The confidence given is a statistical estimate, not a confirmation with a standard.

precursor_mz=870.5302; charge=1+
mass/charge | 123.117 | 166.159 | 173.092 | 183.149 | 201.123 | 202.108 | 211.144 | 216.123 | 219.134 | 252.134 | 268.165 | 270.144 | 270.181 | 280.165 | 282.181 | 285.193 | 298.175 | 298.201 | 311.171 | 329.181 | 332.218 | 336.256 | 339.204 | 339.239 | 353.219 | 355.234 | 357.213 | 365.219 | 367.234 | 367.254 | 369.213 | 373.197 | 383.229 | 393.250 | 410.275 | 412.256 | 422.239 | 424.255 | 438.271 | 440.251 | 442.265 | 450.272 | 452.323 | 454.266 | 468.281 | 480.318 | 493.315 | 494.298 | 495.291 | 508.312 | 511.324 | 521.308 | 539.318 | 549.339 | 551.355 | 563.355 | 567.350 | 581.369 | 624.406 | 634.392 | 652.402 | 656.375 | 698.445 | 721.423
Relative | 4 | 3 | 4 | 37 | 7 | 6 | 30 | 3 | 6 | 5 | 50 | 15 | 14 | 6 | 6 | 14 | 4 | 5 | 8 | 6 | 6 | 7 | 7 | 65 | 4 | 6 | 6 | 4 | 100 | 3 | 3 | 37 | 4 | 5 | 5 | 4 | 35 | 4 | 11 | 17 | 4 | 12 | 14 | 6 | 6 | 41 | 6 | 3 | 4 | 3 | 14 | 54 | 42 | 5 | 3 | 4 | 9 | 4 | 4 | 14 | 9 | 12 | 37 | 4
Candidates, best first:
1. TAPIGVISL: confident
Mods: none | Formula: C40H71N9O12 | Calculated mass: 869.5222 Da | Precursor error: +0.8 ppm | Share of listed intensity explained: 59% | Bond coverage: 6 of 8 | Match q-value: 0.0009 | Protein's organism: Homo sapiens | Measured neutral mass: 869.523 Da
Identified fragments: y2 (219.13); y3 (332.22); y7 (698.45); b2 (173.09); b3 (270.14); b4 (383.23); b5 (440.25); b6 (539.32); b7 (652.40); y2-H2O (201.12); b4-H2O (365.22); b5-H2O (422.24); b6-H2O (521.31); b7-H2O (634.39); b8-H2O (721.42); a4 (355.23); a5 (412.26); a6 (511.32); a7 (624.41); internal PIG (268.17); internal IGV (270.18); internal API (282.18); internal APIG (339.20); internal GVIS (357.21); internal PIGV (367.23); internal PIGVI (480.32); internal PIGVIS (567.35)

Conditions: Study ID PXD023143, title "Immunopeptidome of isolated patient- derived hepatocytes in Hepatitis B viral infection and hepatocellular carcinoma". The sample material stems from Homo sapiens. Conditions of this sample: extract: HLA-I bound peptides (immunoprecipitation). Sample preparation did not include digestion with a protease. Spectra were recorded on Orbitrap Fusion Lumos using HCD fragmentation.